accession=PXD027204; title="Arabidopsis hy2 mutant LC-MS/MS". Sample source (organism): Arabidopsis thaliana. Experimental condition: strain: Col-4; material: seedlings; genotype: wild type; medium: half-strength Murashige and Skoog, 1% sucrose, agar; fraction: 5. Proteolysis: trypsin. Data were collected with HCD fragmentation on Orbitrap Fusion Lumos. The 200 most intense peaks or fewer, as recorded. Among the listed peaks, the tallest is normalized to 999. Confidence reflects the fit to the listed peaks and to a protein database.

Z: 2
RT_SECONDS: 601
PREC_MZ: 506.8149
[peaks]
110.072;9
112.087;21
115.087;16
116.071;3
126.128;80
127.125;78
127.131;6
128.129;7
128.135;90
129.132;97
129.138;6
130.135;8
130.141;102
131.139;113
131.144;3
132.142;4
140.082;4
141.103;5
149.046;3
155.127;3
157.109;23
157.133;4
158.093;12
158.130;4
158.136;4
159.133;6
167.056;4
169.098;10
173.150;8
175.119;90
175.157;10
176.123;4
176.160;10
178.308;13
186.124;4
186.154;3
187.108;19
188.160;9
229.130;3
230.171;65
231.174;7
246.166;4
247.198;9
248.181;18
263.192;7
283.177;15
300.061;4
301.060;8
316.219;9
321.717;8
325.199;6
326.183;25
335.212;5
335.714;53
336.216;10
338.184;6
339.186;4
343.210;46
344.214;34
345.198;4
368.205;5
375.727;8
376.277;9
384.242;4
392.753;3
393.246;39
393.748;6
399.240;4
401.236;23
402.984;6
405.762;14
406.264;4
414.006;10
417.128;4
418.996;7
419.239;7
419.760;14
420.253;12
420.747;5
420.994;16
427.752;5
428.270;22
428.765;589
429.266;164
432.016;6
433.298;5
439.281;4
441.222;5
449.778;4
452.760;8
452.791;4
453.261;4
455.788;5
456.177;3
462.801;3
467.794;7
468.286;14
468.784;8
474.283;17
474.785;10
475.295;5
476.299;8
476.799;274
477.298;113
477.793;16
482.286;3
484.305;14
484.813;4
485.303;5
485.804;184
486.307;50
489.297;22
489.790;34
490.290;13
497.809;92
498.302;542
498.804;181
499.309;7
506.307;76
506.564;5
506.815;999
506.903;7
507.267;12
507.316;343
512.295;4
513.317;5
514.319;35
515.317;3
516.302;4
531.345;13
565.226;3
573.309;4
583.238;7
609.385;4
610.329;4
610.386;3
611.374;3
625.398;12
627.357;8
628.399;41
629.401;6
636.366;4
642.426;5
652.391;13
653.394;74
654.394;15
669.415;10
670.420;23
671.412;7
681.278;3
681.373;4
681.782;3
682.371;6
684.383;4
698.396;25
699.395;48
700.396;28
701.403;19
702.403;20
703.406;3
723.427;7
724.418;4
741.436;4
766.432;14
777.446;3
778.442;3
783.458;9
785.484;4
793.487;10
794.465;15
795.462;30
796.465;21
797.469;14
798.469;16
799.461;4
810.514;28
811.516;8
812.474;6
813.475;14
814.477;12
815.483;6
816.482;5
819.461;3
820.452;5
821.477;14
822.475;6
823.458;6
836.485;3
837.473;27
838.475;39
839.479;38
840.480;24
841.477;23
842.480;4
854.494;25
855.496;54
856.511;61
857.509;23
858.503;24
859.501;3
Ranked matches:
#1 (+229.16)-NGLRPAR [0.80]
#2 another sequence or form [0.20]
Neutral mass: 1011.615 Da
Peak identities: 506.815: p++ | 498.302: p-NH3++ | 507.316: p++ M+1 | 498.804: p-NH3++ M+1 | 131.139: tag reporter | 130.141: tag reporter | 129.132: tag reporter | 497.809: p-H2O++ | 128.135: tag reporter | 175.119: y1 | 126.128: tag reporter | 127.125: tag reporter | 653.394: b4-NH3 | 230.171: whole tag | 335.714: b4++ | 343.210: y3 | 514.319: b3 | 326.183: y3-NH3 | 670.420: b4 | 401.236: b2 | 157.109: y1-H2O | 112.087: R-NH3 immonium | 654.394: b4-NH3 M+1 | 419.760: b6++ | 652.391: y6-NH3 | 158.093: y1-NH3 | 669.415: y6 | 336.216: b4++ M+1 | 316.219: a1 | 130.135: tag reporter | 375.727: b5-NH3++ | 499.309: p-NH3++ M+2 | 128.129: tag reporter | 231.174: whole tag M+1 | 127.131: tag reporter | 129.138: tag reporter | 325.199: y3-H2O | 642.426: a4 | 335.212: y6++ | 384.242: b5++ | 132.142: tag reporter M+1 | 176.123: y1 M+1 | 131.144: tag reporter | 229.130: y2-NH3 | 482.286: y4-NH3